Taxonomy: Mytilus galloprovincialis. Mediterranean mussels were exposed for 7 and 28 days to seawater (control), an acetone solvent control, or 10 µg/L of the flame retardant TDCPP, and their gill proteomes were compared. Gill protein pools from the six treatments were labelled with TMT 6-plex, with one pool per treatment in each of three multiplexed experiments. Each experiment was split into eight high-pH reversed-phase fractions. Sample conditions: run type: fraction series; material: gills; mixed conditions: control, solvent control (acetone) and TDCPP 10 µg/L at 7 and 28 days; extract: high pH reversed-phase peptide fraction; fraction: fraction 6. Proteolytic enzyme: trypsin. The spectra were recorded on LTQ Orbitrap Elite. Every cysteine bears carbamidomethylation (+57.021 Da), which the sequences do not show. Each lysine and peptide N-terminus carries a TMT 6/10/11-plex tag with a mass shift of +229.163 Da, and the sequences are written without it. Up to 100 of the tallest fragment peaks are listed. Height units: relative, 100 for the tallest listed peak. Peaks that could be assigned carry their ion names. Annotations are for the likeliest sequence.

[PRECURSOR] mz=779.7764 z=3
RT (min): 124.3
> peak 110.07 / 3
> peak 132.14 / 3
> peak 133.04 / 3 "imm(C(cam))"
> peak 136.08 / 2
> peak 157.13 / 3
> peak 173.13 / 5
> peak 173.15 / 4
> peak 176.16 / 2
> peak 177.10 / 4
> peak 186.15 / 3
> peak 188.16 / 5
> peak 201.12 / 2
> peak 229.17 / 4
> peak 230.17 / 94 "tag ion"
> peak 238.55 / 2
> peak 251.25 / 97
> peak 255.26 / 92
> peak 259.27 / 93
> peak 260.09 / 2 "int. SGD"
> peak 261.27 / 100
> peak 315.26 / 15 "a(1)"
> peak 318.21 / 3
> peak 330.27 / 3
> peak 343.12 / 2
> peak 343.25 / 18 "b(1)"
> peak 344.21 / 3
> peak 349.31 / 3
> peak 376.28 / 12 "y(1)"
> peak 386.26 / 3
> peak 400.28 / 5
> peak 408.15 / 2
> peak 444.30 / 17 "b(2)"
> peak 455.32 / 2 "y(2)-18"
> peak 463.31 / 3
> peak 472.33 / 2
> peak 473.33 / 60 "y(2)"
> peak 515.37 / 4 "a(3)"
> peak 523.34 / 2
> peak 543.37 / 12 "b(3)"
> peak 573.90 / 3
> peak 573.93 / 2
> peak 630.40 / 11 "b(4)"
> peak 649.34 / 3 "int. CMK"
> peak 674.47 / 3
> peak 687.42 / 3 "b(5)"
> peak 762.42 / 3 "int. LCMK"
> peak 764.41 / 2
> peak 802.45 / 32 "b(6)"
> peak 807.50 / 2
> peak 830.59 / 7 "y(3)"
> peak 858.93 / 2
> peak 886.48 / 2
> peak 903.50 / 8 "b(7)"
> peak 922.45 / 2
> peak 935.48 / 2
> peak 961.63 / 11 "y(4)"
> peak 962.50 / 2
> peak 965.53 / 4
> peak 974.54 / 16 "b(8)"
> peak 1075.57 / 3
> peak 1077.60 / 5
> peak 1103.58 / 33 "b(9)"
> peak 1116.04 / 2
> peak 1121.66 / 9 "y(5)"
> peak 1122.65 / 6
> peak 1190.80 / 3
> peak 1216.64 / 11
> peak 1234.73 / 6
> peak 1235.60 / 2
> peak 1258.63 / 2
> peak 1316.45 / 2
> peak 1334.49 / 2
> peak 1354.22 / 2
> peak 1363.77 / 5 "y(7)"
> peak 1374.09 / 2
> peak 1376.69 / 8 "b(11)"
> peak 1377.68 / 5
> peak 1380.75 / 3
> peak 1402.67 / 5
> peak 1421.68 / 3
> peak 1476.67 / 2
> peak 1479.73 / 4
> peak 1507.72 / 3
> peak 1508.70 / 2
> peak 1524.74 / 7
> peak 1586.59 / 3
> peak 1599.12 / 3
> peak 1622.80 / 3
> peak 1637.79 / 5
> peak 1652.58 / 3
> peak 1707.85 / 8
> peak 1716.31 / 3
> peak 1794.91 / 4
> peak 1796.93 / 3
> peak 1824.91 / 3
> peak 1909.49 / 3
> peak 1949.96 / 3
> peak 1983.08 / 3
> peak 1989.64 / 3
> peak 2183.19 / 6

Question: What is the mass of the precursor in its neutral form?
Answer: It is 2336.307 Da, since (m/z − 1.00728) × 3 gives that value.

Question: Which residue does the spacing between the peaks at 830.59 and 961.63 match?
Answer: Spacing 131.04 -> methionine (M), residue mass 131.04.

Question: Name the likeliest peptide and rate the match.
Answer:
* LTVSGDTAELCMKPK (99%)

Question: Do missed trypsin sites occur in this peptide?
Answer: No, none.

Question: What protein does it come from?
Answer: Uncharacterized protein (MGAL_10B054782, A0A8B6CF55), residues 34 to 48; it is shared, with other genes numbering 1.

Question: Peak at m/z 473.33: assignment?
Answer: Peak m/z 473.33 -> y(2): the last 2 residues (PK), charge 1+.